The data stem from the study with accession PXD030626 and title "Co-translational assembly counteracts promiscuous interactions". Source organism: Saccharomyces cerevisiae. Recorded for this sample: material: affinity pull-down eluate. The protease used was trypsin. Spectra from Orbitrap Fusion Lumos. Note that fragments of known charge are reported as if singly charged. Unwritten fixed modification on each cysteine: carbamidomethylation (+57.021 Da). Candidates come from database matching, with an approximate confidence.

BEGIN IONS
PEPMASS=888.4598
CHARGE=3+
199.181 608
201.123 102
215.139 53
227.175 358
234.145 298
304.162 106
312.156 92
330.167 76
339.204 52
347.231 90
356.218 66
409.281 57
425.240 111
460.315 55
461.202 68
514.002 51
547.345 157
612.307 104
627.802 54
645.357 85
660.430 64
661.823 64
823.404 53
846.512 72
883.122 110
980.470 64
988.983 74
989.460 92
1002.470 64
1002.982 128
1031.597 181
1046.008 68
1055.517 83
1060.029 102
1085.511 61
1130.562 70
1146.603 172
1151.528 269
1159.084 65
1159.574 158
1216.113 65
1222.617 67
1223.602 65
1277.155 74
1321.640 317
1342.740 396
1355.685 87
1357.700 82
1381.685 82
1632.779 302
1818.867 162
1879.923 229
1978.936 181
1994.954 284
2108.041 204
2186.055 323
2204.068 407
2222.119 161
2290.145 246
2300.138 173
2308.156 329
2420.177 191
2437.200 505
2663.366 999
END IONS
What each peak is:
  234.15 y2 +SK
  347.23 y3 +I
  460.32 y4 +L
  547.35 y5 +S
  660.43 y6 +I
  846.51 y7 +W
  1031.60 y9 +NA
  1342.74 y12 +PVD
  1994.95 y18
  2108.04 y19 +L
  2308.16 y21 +SL
  2437.20 y22 +E
  227.18 b2 +LL
  356.22 b3 +E
  1151.53 b10
  1321.64 b12 +VA
  1632.78 b15 +PVD
  2204.07 b20
  988.98 y18-18^2+
  989.46 y18-17^2+
  1046.01 y19-17^2+
  2290.15 y21-18
  2420.18 y22-17
  425.24 b4-18
  2186.06 b20-18
  2300.14 b21-17
  199.18 a2
  2663.37 p
  201.12 internal-SL
  312.16 internal-PVD
  330.17 internal-LES
Call: LLESLLDSQNVAPVDNAWISLISK plus a calcium ion in place of two protons (+37.947 Da), site not determined, 90%
Organism: Saccharomyces cerevisiae